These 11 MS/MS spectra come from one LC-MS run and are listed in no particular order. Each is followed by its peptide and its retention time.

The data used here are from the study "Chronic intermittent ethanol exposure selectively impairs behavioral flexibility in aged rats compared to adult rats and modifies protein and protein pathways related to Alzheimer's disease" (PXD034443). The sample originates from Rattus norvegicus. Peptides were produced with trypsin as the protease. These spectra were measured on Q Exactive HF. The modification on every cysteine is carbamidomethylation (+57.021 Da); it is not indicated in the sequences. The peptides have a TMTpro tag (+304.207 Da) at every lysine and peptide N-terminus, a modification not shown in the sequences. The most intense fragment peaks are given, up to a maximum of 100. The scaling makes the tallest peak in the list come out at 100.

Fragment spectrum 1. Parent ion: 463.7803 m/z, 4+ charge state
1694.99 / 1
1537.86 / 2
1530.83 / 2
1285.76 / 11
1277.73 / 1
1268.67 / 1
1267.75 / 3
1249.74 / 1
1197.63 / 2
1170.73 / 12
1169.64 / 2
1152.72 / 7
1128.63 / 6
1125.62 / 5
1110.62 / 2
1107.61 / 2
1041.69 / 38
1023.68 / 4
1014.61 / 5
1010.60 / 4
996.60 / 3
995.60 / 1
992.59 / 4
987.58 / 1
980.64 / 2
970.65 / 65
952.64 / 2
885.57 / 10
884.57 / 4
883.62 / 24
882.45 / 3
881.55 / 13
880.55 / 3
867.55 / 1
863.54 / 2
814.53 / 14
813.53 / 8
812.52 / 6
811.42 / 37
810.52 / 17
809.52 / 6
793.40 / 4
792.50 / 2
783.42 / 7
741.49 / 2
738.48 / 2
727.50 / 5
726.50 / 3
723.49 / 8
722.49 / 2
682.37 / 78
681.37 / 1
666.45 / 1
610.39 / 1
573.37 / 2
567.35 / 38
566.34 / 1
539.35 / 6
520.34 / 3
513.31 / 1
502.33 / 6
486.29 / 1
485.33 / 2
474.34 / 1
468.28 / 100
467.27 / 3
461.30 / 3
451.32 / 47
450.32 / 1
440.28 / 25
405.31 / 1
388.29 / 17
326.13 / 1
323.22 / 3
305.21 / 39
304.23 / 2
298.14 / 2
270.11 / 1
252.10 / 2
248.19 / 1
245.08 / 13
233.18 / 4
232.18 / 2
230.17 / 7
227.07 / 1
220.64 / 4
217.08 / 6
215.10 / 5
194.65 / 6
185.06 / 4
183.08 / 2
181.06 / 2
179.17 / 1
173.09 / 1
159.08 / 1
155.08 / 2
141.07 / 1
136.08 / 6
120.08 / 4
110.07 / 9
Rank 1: YVDEASKK
Estimated probability: 99%
Not ruled out: none
Peak annotations: 136.08: imm. Y, 141.07: int(AS-18), 159.08: int(AS), 215.10: int(VD), 217.08: int(DE-28), 227.07: int(DE-18), 245.08: int(DE), 305.21: tag ion, 440.28: a1, 451.32: y1, 468.28: b1, 502.33: int(SK-18), 520.34: int(SK), 539.35: a2, 567.35: b2, 682.37: b3, 783.42: a4, 793.40: b4-18, 811.42: b4, 882.45: b5, 883.62: y2, 952.64: y3-18, 970.65: y3, 1023.68: y4-18, 1041.69: y4, 1152.72: y5-18, 1170.73: y5, 1267.75: y6-18, 1285.76: y6
RT (min): 37.5

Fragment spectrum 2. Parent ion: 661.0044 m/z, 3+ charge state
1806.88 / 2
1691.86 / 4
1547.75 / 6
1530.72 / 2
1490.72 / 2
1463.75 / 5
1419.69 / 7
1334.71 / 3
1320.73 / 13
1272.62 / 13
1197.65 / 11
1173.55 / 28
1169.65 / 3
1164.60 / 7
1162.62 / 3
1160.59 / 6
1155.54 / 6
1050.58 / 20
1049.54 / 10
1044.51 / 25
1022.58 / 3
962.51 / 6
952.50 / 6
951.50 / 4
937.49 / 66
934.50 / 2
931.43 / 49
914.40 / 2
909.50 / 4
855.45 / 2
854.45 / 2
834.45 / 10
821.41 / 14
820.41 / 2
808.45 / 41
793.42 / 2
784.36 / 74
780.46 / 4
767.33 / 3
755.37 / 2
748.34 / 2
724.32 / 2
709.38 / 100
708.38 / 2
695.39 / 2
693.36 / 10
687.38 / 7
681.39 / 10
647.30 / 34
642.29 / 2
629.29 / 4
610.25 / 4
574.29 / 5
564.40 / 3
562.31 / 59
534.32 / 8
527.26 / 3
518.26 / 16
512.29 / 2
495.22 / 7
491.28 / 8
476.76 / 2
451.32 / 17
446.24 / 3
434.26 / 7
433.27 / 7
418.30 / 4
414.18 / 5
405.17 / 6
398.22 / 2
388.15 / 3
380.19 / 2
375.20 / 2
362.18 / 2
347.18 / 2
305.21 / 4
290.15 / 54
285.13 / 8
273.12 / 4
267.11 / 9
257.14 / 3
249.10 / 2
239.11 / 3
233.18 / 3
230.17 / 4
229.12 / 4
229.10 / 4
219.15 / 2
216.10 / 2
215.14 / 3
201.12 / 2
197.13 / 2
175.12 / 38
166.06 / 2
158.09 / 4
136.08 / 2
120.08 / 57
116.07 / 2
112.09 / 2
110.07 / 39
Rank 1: EGAFVELFHEIDDR
Estimated probability: 99%
Not ruled out: none
Peak annotations: 110.07: imm. H, 112.09: imm. R-17, 120.08: imm. F, 158.09: y1-17, 175.12: y1, 201.12: int(VE-28), 229.12: int(VE), 239.11: int(HE-28), 249.10: int(HE-18), 257.14: int(FH-28), 267.11: int(HE), 273.12: y2-17, 285.13: int(FH), 290.15: y2, 305.21: tag ion, 362.18: int(HEI-18), 380.19: int(HEI), 388.15: y3-17, 398.22: int(LFH), 405.17: y3, 414.18: int(FHE), 434.26: b1, 491.28: b2, 495.22: int(HEID), 518.26: y4, 527.26: int(ELFH), 534.32: a3, 562.31: b3, 629.29: y5-18, 647.30: y5, 681.39: a4, 709.38: b4, 767.33: y6-17, 780.46: a5, 784.36: y6, 808.45: b5, 909.50: a6, 914.40: y7-17, 931.43: y7, 937.49: b6, 1022.58: a7, 1044.51: y8, 1050.58: b7, 1155.54: y9-18, 1169.65: a8, 1173.55: y9, 1197.65: b8, 1272.62: y10, 1334.71: b9, 1419.69: y11, 1463.75: b10, 1490.72: y12, 1530.72: y13-17, 1547.75: y13, 1691.86: b12, 1806.88: b13
RT (min): 87.1

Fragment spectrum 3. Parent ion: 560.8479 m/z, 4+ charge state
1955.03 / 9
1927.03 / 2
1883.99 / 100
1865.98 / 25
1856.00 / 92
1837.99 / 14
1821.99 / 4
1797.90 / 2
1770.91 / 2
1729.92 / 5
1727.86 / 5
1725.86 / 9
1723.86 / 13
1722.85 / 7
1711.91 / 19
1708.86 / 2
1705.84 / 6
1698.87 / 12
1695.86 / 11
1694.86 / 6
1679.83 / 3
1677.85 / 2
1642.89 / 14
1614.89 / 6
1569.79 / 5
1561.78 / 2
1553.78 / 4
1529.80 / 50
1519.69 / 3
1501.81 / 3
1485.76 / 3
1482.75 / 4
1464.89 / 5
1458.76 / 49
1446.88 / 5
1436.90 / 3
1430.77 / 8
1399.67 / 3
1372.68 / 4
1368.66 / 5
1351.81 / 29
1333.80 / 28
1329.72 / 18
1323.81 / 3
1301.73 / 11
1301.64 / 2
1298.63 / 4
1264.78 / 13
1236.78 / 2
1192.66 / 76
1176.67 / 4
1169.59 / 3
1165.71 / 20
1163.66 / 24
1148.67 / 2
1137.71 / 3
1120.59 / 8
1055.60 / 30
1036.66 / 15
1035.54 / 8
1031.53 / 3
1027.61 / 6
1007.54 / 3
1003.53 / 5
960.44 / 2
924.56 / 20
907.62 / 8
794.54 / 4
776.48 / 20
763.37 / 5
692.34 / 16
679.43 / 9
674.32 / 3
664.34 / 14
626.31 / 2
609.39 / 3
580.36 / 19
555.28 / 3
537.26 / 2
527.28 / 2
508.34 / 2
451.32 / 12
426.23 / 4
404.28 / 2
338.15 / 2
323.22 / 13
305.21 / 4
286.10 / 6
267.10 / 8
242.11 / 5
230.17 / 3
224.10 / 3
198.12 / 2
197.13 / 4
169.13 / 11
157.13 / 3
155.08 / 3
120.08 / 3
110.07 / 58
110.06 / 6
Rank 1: GKIEEVSLPVEK
Estimated probability: 99%
Not ruled out: none
Peak annotations: 305.21: tag ion, 451.32: y1, 580.36: y2, 679.43: y3, 776.48: y4, 794.54: b2, 907.62: b3, 1036.66: b4, 1137.71: a5, 1148.67: b5-17, 1165.71: b5, 1236.78: a6, 1264.78: b6, 1323.81: a7, 1333.80: b7-18, 1351.81: b7, 1436.90: a8, 1446.88: b8-18, 1464.89: b8
RT (min): 63.7

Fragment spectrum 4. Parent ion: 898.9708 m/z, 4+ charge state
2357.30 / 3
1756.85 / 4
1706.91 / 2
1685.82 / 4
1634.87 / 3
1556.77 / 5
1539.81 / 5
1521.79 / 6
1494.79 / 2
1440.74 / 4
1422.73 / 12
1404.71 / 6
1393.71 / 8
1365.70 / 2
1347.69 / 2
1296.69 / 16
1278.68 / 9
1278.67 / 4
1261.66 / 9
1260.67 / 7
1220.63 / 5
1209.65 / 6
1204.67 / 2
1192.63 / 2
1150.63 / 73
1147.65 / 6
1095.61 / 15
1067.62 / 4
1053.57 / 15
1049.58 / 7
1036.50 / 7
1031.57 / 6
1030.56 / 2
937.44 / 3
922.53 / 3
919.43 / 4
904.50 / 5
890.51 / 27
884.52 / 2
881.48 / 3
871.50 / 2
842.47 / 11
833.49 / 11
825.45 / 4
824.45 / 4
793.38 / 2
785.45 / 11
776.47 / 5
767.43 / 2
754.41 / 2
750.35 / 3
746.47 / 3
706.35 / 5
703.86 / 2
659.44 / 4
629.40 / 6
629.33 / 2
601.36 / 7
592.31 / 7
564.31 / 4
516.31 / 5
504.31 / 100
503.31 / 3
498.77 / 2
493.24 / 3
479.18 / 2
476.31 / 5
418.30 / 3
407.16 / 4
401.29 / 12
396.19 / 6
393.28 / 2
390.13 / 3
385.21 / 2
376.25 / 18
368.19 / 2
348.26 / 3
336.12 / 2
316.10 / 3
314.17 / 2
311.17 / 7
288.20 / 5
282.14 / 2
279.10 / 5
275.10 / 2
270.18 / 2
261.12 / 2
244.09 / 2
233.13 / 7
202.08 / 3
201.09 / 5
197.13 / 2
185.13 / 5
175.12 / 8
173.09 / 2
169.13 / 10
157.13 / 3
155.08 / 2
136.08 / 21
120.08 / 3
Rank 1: AQPPSGGPVNSSGVLALAEYDQPYGGFLDILR
Estimated probability: 99%
Not ruled out: none
Peak annotations: 120.08: imm. F, 136.08: imm. Y, 155.08: int(GP), 157.13: int(LA-28), 169.13: int(PV-28), 173.09: int(AE-28), 175.12: y1, 185.13: int(LA), 197.13: int(PV), 201.09: int(AE), 202.08: int(NS), 233.13: int(PY-28), 244.09: int(DQ), 261.12: int(PY), 279.10: int(YD), 282.14: int(PPS), 288.20: y2, 311.17: int(PVN), 314.17: int(LAE), 348.26: a1, 368.19: int(GPVN), 376.25: b1, 385.21: int(ALAE), 396.19: int(PPSGG), 401.29: y3, 407.16: int(YDQ), 476.31: a2, 479.18: int(AEYD), 493.24: int(PPSGGP), 504.31: b2, 516.31: y4, 601.36: b3, 629.40: y5, 767.43: b5-18, 776.47: y6, 785.45: b5, 824.45: b6-18, 825.45: b6-17, 833.49: y7, 842.47: b6, 881.48: b7-18, 890.51: y8, 1053.57: y9, 1067.62: a9, 1095.61: b9, 1150.63: y10, 1192.63: b10-17, 1209.65: b10, 1260.67: y11-18, 1261.66: y11-17, 1278.67: b11-18, 1278.68: y11, 1296.69: b11, 1347.69: y25^2, 1365.70: b12-18, 1393.71: y12, 1404.71: y27^2, 1422.73: b13-18, 1440.74: b13, 1521.79: b14-18, 1539.81: b14, 1556.77: y13, 1634.87: b15-18, 1685.82: y14, 1706.91: b16-17, 1756.85: y15
RT (min): 103.9

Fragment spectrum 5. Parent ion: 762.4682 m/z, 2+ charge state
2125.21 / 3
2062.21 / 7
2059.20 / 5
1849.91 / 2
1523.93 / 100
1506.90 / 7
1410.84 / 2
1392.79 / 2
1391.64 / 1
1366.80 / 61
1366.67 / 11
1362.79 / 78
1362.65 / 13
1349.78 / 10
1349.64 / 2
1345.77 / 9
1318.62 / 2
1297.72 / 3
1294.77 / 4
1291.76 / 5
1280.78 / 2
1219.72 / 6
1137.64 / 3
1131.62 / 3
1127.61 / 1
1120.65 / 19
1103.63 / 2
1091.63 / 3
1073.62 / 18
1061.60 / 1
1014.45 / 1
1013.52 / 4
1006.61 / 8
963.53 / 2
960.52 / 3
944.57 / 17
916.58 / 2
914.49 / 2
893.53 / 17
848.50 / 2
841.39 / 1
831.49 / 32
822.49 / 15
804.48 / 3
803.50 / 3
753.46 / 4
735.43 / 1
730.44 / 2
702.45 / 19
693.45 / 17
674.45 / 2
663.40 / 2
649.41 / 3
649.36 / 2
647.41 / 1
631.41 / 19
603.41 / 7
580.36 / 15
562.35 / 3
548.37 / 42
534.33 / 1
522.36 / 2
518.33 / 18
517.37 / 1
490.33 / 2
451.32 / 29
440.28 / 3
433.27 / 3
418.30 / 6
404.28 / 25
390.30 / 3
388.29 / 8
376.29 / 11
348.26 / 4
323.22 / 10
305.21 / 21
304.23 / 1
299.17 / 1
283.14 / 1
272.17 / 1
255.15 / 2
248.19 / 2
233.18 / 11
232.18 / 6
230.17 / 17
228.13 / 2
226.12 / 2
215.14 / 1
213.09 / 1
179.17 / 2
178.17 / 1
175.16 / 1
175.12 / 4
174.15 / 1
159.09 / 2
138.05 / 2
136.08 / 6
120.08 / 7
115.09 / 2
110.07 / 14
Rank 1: VNLAELEK
Estimated probability: 99%
Not ruled out: none
Peak annotations: 299.17: int(NLA), 305.21: tag ion, 376.29: a1, 404.28: b1, 451.32: y1, 490.33: a2, 518.33: b2, 562.35: y2-18, 580.36: y2, 603.41: a3, 631.41: b3, 674.45: a4, 693.45: y3, 702.45: b4, 753.46: precursor-18^2, 803.50: a5, 804.48: y4-18, 822.49: y4, 831.49: b5, 893.53: y5, 916.58: a6, 944.57: b6, 1006.61: y6, 1073.62: b7, 1103.63: y7-17, 1120.65: y7, 1523.93: precursor
RT (min): 69.2

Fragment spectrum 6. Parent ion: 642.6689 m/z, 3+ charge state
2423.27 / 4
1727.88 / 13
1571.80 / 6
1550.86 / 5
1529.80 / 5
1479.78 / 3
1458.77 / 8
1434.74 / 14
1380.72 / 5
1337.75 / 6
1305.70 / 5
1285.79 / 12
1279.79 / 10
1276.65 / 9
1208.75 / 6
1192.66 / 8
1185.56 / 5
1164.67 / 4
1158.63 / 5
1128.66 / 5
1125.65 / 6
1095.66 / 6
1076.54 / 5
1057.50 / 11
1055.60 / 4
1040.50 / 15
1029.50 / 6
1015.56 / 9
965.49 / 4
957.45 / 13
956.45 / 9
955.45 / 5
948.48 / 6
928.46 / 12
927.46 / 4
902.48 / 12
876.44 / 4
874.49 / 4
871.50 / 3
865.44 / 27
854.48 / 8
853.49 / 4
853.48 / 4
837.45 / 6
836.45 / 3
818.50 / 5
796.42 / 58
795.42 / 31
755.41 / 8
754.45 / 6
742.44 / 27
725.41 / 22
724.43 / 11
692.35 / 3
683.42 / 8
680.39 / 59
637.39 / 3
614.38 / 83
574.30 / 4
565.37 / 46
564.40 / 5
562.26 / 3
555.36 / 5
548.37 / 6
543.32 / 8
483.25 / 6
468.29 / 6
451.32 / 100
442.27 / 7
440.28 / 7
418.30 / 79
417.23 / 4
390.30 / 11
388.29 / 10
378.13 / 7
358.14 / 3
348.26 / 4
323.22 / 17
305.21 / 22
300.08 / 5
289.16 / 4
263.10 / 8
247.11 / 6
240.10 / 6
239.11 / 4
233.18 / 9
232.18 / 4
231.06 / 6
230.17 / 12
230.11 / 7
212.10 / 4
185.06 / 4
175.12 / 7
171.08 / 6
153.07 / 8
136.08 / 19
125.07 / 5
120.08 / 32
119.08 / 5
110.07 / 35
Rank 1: LFDDCTQQYK
Estimated probability: 99%
Not ruled out: none
Peak annotations: 120.08: imm. F, 136.08: imm. Y, 212.10: int(TQ-18), 230.11: int(TQ), 231.06: int(DD), 263.10: int(FD), 305.21: tag ion, 378.13: int(FDD), 390.30: a1, 418.30: b1, 451.32: y1, 565.37: b2, 614.38: y2, 680.39: b3, 724.43: y3-18, 725.41: y3-17, 742.44: y3, 795.42: b4, 853.48: y4-17, 927.46: a5, 955.45: b5
RT (min): 63.8

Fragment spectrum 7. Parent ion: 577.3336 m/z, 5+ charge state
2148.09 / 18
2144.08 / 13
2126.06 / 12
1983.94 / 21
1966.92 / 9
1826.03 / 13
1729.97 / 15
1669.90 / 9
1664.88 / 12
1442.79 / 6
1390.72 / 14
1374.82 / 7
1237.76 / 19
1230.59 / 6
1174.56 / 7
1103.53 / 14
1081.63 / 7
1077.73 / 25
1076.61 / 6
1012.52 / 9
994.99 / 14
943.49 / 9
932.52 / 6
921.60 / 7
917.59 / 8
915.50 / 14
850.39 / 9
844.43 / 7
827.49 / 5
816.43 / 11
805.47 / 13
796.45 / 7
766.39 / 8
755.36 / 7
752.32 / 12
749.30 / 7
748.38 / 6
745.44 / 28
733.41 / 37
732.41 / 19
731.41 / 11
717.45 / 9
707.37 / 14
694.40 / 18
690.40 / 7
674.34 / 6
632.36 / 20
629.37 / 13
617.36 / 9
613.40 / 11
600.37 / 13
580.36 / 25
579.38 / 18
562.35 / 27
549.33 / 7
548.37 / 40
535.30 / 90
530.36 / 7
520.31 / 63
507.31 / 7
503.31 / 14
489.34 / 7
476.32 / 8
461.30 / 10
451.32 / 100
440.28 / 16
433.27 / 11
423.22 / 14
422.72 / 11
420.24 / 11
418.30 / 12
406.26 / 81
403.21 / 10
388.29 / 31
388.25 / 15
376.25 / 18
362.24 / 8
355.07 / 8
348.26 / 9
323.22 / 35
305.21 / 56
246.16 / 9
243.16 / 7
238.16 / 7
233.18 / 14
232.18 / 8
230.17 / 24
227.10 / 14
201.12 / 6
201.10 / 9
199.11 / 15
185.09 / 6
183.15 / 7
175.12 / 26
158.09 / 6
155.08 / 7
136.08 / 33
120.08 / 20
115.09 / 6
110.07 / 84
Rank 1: TEPLQALPEGPAHCPKPK
Estimated probability: 99%
Not ruled out: none
Peak annotations: 110.07: imm. H, 305.21: tag ion, 406.26: b1, 451.32: y1, 507.31: a2, 530.36: y2-18, 535.30: b2, 548.37: y2, 632.36: b3, 717.45: a4, 745.44: b4, 1077.73: y4, 1237.76: y5, 1374.82: y6, 1826.03: y11
RT (min): 49.1

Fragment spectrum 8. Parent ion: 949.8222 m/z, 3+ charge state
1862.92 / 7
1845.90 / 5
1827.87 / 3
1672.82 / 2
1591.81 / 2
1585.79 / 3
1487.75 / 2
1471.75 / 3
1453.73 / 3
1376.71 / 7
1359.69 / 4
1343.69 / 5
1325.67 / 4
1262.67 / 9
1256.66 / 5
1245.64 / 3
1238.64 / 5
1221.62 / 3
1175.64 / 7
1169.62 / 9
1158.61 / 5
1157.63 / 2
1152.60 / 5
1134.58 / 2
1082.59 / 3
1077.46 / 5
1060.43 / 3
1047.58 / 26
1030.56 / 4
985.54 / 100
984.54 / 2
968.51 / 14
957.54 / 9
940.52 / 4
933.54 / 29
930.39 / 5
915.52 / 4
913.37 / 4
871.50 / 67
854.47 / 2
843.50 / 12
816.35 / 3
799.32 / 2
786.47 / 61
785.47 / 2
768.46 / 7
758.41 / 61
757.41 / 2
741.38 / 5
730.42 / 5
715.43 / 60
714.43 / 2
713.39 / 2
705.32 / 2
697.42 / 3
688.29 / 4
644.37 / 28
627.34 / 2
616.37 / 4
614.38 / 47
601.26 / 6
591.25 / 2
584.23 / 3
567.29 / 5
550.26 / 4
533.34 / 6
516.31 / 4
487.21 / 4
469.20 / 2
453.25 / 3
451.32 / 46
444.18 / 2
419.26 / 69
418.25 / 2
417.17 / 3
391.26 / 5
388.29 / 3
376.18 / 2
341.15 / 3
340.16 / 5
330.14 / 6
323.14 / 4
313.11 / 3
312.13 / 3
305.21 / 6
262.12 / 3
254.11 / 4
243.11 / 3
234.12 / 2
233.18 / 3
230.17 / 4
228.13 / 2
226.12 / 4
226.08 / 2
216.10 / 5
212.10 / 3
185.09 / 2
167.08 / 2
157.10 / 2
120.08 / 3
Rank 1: NPQNINPSSSQNSQNFATYK
Estimated probability: 99%
Not ruled out: none
Peak annotations: 120.08: imm. F, 157.10: int(PS-28), 167.08: int(PS-18), 185.09: int(PS), 212.10: int(NP), 216.10: int(SQ), 226.12: int(PQ), 228.13: int(NI), 234.12: int(NF-28), 243.11: int(QN), 262.12: int(NF), 305.21: tag ion, 312.13: int(SQN-18), 330.14: int(SQN), 340.16: int(PQN), 391.26: a1, 417.17: int(SSQN), 419.26: b1, 444.18: int(NSQN), 451.32: y1, 453.25: int(PQNI), 487.21: int(PSSSQ), 516.31: b2, 567.29: int(PQNIN), 601.26: int(PSSSQN), 614.38: y2, 616.37: a3, 627.34: b3-17, 644.37: b3, 697.42: y3-18, 715.43: y3, 730.42: a4, 741.38: b4-17, 758.41: b4, 768.46: y4-18, 786.47: y4, 843.50: a5, 854.47: b5-17, 871.50: b5, 915.52: y5-18, 933.54: y5, 957.54: a6, 968.51: b6-17, 985.54: b6, 1030.56: y6-17, 1047.58: y6, 1082.59: b7, 1152.60: b8-17, 1157.63: y7-18, 1158.61: y7-17, 1169.62: b8, 1175.64: y7, 1238.64: b9-18, 1245.64: y8-17, 1256.66: b9, 1262.67: y8, 1325.67: b10-18, 1343.69: b10, 1359.69: y9-17, 1376.71: y9, 1453.73: b11-18, 1471.75: b11, 1487.75: y10-17, 1585.79: b12, 1591.81: y11, 1672.82: b13, 1845.90: y14-17, 1862.92: y14
RT (min): 53.8

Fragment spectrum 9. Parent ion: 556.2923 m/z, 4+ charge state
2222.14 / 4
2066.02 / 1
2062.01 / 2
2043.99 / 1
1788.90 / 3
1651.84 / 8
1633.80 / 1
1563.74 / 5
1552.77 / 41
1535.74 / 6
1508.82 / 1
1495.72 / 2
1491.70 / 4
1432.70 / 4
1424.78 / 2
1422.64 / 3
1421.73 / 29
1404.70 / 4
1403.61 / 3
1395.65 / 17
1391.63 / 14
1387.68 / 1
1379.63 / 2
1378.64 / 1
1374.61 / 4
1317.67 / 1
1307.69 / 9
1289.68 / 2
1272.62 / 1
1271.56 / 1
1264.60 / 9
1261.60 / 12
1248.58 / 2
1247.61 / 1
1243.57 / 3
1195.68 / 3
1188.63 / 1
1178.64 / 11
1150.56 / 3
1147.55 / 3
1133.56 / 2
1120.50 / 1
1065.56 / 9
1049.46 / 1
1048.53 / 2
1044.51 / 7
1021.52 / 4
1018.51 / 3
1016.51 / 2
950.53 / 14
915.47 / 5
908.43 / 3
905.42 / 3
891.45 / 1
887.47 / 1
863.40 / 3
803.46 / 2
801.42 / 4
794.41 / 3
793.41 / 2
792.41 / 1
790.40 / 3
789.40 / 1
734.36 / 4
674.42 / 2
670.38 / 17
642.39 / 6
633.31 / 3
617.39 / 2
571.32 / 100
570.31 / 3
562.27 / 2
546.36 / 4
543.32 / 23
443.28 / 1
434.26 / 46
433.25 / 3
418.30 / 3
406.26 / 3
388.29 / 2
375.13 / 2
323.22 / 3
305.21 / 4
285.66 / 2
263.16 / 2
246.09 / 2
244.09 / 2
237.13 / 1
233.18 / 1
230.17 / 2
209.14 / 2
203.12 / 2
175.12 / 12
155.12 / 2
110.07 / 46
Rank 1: EHVMNEIDNNKDR
Estimated probability: 99%
Not ruled out: none
Peak annotations: 110.07: imm. H, 175.12: y1, 209.14: int(HV-28), 237.13: int(HV), 244.09: int(NE), 246.09: int(MN), 305.21: tag ion, 375.13: int(MNE), 406.26: a1, 434.26: b1, 543.32: a2, 571.32: b2, 642.39: a3, 670.38: b3, 801.42: b4, 887.47: a5, 915.47: b5, 950.53: y5, 1016.51: a6, 1044.51: b6, 1048.53: y6-17, 1065.56: y6, 1178.64: y7, 1272.62: b8, 1289.68: y8-18, 1307.69: y8, 1404.70: y9-17, 1421.73: y9, 1535.74: y10-17, 1552.77: y10, 1651.84: y11, 1788.90: y12, 2222.14: precursor
RT (min): 32.7

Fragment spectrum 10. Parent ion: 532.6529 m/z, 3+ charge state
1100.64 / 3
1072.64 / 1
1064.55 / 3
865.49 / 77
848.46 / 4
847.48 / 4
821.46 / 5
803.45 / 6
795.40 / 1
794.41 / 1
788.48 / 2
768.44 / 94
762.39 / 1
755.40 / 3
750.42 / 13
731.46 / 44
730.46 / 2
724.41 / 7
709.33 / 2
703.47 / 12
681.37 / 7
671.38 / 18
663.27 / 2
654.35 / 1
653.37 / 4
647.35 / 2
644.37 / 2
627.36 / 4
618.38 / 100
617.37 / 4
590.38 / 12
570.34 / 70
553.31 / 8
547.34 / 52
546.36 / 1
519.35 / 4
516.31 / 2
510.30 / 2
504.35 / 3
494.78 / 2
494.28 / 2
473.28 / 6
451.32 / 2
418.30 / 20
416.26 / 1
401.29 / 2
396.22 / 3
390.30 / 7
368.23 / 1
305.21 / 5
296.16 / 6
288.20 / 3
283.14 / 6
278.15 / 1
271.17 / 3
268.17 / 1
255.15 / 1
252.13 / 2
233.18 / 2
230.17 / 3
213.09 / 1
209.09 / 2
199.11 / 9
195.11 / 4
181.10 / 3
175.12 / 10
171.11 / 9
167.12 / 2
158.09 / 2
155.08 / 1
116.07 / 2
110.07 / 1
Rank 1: LEALPPTPGQLR
Estimated probability: 99%
Not ruled out: none
Peak annotations: 155.08: int(PG), 158.09: y1-17, 167.12: int(PP-28), 171.11: int(PT-28), 175.12: y1, 181.10: int(PT-18), 195.11: int(PP), 199.11: int(PT), 271.17: y2-17, 278.15: int(PPT-18), 283.14: int(PGQ), 288.20: y2, 296.16: int(PPT), 305.21: tag ion, 390.30: a1, 396.22: int(PGQL), 416.26: y3, 418.30: b1, 473.28: y4, 519.35: a2, 547.34: b2, 553.31: y5-17, 570.34: y5, 590.38: a3, 618.38: b3, 653.37: y6-18, 654.35: y6-17, 671.38: y6, 703.47: a4, 731.46: b4, 750.42: y7-18, 768.44: y7, 847.48: y8-18, 848.46: y8-17, 865.49: y8
RT (min): 68.3

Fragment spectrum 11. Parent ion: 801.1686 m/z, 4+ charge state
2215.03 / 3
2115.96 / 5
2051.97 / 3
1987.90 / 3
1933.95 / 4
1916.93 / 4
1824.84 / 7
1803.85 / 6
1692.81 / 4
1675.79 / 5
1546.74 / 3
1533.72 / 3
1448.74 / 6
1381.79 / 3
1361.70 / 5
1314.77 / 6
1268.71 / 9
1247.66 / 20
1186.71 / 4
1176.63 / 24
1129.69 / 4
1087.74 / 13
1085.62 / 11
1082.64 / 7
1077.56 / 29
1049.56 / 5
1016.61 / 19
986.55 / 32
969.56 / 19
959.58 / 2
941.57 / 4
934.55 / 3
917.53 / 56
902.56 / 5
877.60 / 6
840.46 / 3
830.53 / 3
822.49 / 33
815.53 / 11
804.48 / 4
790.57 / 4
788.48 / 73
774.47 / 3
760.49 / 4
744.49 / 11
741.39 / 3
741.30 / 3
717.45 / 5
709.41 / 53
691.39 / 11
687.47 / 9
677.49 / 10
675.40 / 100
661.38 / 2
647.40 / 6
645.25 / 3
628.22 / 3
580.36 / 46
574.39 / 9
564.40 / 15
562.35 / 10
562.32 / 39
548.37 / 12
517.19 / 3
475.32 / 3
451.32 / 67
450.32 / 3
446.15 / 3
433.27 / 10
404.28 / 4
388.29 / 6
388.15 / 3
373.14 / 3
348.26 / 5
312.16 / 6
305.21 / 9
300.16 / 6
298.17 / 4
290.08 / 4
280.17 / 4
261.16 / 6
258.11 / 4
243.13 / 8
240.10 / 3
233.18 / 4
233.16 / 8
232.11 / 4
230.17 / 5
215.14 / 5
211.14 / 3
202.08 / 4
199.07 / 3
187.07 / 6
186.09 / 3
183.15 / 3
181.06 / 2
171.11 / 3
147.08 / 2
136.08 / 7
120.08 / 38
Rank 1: QELIECVANSDEQLGELFLEEK
Estimated probability: 99%
Not ruled out: none
Peak annotations: 120.08: imm. F, 171.11: int(VA), 186.09: int(AN), 187.07: int(GE), 202.08: int(NS), 215.14: int(EL-28), 233.16: int(LF-28), 240.10: int(EQ-18), 243.13: int(EL), 258.11: int(EQ), 261.16: int(LF), 290.08: int(EC), 300.16: int(LGE), 305.21: tag ion, 373.14: int(DEQ), 388.15: int(ANSD), 433.27: b1, 446.15: int(NSDE), 451.32: y1, 562.32: b2, 562.35: y2-18, 580.36: y2, 647.40: a3, 675.40: b3, 691.39: y9^2, 709.41: y3, 760.49: a4, 788.48: b4, 804.48: y4-18, 822.49: y4, 917.53: b5, 969.56: y5, 1049.56: a6, 1077.56: b6, 1082.64: y6, 1176.63: b7, 1247.66: b8, 1268.71: y8, 1361.70: b9, 1381.79: y9, 1448.74: b10, 1546.74: b11-17, 1675.79: b12-17, 1692.81: b12, 1803.85: b13-17, 1916.93: b14-17, 1933.95: b14
Probable second peptide in the scan: VAVLGASGGIGQPLSLLLK [z=3] - 475.32: b2, 564.40: y2, 574.39: b3, 677.49: y3, 687.47: b4, 744.49: b5, 790.57: y4, 815.53: b6, 877.60: y5, 902.56: b7, 959.58: b8, 1016.61: b9, 1087.74: y7, 1129.69: b10, 1186.71: b11, 1314.77: b12
RT (min): 102.2